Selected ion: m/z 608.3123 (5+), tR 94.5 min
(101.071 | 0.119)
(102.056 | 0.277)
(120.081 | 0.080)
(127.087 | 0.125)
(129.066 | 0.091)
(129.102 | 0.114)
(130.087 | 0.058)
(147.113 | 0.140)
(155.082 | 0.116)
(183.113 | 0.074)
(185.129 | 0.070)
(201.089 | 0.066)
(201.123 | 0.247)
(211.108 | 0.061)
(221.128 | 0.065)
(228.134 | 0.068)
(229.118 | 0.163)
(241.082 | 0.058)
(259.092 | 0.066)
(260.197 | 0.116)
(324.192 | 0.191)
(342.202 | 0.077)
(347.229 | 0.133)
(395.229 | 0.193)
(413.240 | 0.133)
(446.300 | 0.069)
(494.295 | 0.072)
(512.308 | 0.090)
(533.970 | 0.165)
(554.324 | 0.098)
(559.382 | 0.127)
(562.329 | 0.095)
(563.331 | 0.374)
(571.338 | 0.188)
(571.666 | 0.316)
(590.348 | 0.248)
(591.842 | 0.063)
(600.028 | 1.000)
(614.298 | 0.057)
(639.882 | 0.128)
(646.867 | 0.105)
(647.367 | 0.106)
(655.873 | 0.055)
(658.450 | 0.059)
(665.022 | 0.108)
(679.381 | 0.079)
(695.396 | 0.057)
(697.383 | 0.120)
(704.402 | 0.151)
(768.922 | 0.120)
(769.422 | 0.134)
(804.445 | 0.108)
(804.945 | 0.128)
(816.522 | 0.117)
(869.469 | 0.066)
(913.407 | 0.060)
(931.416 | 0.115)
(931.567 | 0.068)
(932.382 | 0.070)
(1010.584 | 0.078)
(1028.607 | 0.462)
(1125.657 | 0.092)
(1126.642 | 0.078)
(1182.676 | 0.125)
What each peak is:
* 147.113 = y1 +K
* 260.197 = y2 +I
* 512.308 = y8²⁺
* 590.348 = y10²⁺ +GV
* 639.882 = y11²⁺ +V
* 704.402 = y12²⁺ +E
* 768.922 = y13²⁺ +E
* 804.445 = y14²⁺ +A
* 614.298 = b5
* 931.416 = b8 +TSE
* 129.102 = y1-H2O
* 130.087 = y1-NH3
* 695.396 = y12-H2O²⁺
* 913.407 = b8-H2O
* 221.128 = a2
* 102.056 = immonium E
* 120.081 = immonium F
* 769.422 = y13²⁺+i
* 804.945 = y14²⁺+i
Match: TFEHVTSEIGAEEAEEVGVEHLLRDIK
Assignment confidence: 0.90
Close rivals: n/a
Chemical formula: C132H209N35O47
Mass error: +6.9 ppm
Matched intensity: 26%
Backbone bonds with an ion: 10 of 26
Protein: 26S proteasome non-ATPase regulatory subunit 7 (Psmd7, P26516)
Location: 154-180
Precursor neutral mass: 3036.525 Da
Order not shown by the fragments: T1-V5, T6-E8, I9-E13, G18-V19, E20-D25
Likely also present: EVIAVQGPPDGTVLVSIK (3+), giving b2 229.118, b3 342.202, y3 347.229, b4 413.240, y4 446.300, y5 559.382, y6 658.450, y8 816.522, y10 1028.607, y11 1125.657, y12 1182.676

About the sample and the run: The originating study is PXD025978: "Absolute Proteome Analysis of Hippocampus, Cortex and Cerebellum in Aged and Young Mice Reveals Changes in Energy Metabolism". The sample was taken from Mus musculus. Experimental condition: strain: C57BL/10J; extract: SDS lysate, MED FASP LysC and trypsin digest. Digestion: trypsin. The measurements used Q Exactive HF as the mass spectrometer and HCD for fragmentation.